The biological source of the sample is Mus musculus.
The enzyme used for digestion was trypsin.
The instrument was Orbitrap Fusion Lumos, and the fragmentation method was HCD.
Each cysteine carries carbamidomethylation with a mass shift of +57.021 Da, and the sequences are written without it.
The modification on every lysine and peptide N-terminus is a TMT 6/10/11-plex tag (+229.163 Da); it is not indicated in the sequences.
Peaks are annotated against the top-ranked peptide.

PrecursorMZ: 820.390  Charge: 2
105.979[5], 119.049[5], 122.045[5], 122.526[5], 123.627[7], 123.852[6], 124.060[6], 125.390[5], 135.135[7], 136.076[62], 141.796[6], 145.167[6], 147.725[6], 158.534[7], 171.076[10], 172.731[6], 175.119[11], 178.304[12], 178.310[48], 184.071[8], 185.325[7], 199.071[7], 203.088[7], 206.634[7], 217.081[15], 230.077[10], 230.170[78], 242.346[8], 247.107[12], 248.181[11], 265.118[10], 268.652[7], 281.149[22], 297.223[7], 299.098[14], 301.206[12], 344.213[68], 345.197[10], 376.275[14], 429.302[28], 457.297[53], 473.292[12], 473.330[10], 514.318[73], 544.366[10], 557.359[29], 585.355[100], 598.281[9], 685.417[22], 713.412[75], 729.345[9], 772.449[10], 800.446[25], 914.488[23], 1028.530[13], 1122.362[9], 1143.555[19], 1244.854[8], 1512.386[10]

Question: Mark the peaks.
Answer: b4+ at 585.355, intact tag at 230.170, b5+ at 713.412, b3+ at 514.318, b1+ at 344.213, Imm-Y at 136.076, b2+ at 457.297, a4+ at 557.359, a2+ at 429.302, b6+ at 800.446, b7+ at 914.488, a5+ at 685.417, y2+ at 281.149, b9+ at 1143.555, internal SE at 217.081, b8+ at 1028.530, internal ND at 230.077, a6+ at 772.449, internal SE-H2O at 199.071

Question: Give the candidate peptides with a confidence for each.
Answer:
1) NIGAQSNNDSEYV: 99%

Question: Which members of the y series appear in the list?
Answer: y2.

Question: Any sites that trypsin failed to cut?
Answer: There are none.

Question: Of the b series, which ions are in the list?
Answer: b1, b2, b3, b4, b5, b6, b7, b8 and b9.

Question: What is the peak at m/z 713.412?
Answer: m/z 713.412, ion b5+, the first 5 residues (NIGAQ), charge 1+.